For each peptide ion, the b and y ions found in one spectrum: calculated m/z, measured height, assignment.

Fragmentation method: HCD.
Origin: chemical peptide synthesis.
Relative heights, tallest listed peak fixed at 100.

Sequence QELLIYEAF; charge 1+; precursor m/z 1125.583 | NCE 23
258.108   7 [b2]
366.166   2 [y3]
371.193   22 [b3]
484.277   78 [b4]
529.229   11 [y4]
597.361   100 [b5]
642.313   14 [y5]
755.397   9 [y6]
760.424   47 [b6]
868.482   8 [y7]
889.467   71 [b7]
960.504   86 [b8]

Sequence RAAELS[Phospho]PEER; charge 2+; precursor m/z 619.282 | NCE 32
175.119   38 [y1]
228.146   4 [b2]
299.183   3 [b3]
304.162   64 [y2]
428.225   18 [b4]
530.257   100 [y4]
541.309   8 [b5]
697.255   1 [y5]
810.339   3 [y6]
934.403   9 [b8]
1010.419   2 [y8]
1063.446   4 [b9]

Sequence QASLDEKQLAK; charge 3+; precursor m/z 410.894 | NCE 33
147.113   100 [y1]
200.103   10 [b2]
218.150   83 [y2]
294.197   12 [y5^2]
331.234   44 [y3]
358.719   33 [y6^2]
416.232   77 [y7^2]
459.293   47 [y4]
472.774   34 [y8^2]
516.290   51 [y9^2]
542.785   5 [b10^2]
551.809   10 [y10^2]
587.388   42 [y5]
716.430   29 [y6]
772.384   7 [b7]
831.457   77 [y7]
944.541   2 [y8]

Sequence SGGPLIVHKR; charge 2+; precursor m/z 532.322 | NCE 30
145.061   6 [b2]
175.119   23 [y1]
202.082   6 [b3]
299.135   9 [b4]
303.214   14 [y2]
412.219   28 [b5]
431.785   81 [y7^2]
440.273   40 [y3]
460.295   62 [y8^2]
488.806   28 [y9^2]
525.303   15 [b6]
539.341   100 [y4]
652.425   53 [y5]
765.509   19 [y6]
862.562   9 [y7]
889.525   9 [b9]
919.584   6 [y8]

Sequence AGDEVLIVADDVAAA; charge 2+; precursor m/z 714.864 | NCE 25
161.092   58 [y2]
232.129   21 [y3]
373.135   14 [b4]
472.204   81 [b5]
585.288   84 [b6]
632.289   26 [y7]
698.372   100 [b7]
731.357   55 [y8]
797.440   59 [b8]
844.441   14 [y9]
868.477   20 [b9]
1098.531   49 [b11]
1197.600   26 [b12]
1268.637   23 [b13]

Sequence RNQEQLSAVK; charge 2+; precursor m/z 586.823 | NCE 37
147.113   62 [y1]
246.181   30 [y2]
317.218   6 [y3]
328.659   7 [b5^2]
385.201   5 [b6^2]
399.210   6 [b3]
404.250   13 [y4]
428.717   15 [b7^2]
528.253   24 [b4]
645.393   4 [y6]
656.311   37 [b5]
769.395   18 [b6]
856.427   36 [b7]
927.464   100 [b8]
1026.533   34 [b9]

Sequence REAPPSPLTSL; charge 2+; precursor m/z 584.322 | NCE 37
132.102   13 [y1]
219.134   31 [y2]
276.150   2 [b5^2]
286.151   4 [b2]
319.666   4 [b6^2]
320.182   7 [y3]
357.188   18 [b3]
368.193   4 [b7^2]
424.735   2 [b8^2]
454.241   8 [b4]
475.259   5 [b9^2]
530.318   7 [y5]
551.294   2 [b5]
638.326   100 [b6]
735.378   3 [b7]
811.456   4 [y8]
848.462   31 [b8]
949.510   12 [b9]
1036.542   2 [b10]

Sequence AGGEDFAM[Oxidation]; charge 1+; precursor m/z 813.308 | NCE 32
129.066   5 [b2]
166.053   97 [y1]
186.087   18 [b3]
237.090   100 [y2]
315.130   31 [b4]
384.159   76 [y3]
430.157   57 [b5]
499.186   12 [y4]
577.225   32 [b6]
648.262   17 [b7]

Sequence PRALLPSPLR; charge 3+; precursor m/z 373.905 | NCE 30
163.103   2 [b3^2]
175.119   27 [y1]
193.132   9 [y3^2]
219.645   8 [b4^2]
254.161   8 [b2]
276.187   2 [b5^2]
285.174   22 [y5^2]
288.203   7 [y2]
324.713   5 [b6^2]
325.198   17 [b3]
368.229   10 [b7^2]
385.256   66 [y3]
438.282   100 [b4]
472.288   41 [y4]
473.298   7 [b9^2]
551.366   61 [b5]
569.341   72 [y5]